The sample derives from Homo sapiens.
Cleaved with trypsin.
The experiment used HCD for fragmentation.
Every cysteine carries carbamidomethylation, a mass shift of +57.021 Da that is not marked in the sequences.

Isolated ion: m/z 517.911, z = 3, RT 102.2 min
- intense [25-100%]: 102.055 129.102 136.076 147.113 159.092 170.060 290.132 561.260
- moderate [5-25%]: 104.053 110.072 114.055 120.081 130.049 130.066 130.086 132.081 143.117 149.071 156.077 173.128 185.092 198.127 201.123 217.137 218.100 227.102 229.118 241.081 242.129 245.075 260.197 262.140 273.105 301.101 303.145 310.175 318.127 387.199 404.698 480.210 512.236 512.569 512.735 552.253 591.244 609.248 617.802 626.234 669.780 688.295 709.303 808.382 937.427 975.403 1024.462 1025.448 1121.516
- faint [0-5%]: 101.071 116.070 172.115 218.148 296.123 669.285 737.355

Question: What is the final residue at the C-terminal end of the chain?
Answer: That is lysine (K).

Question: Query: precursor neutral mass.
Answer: That works out to 1550.711 Da: (m/z − 1.00728) × 3.

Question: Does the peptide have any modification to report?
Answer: Negative.

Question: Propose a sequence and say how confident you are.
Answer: WMIPSEAKESMDK
Posterior probability: 99%
Close rivals: none

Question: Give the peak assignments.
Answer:
imm. E 102.06
imm. M 104.05
y_1-H2O 129.10
y_1-NH3 130.09
y_1 147.11
imm. W 159.09
internal PS 185.09
y_2 262.14
a_2 290.13
y_5-H2O++ 296.12
b_2 318.13
y_7++ 404.70
y_4 480.21
precursor-NH3+++ 512.24
precursor-NH3+++ isotope 512.57
y_9++ 512.74
y_10-H2O++ 552.25
y_10++ 561.26
y_5-H2O 591.24
y_5 609.25
y_11++ 617.80
y_6 737.36
y_7 808.38
y_8 937.43
y_9 1024.46
y_10 1121.52

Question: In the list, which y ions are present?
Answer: y1, y2, y4, y5, y6, y7, y8, y9, y10 and y11.

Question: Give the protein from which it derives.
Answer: Isocitrate dehydrogenase [NAD] subunit alpha, mitochondrial (IDH3A, P50213), residues 78 to 90.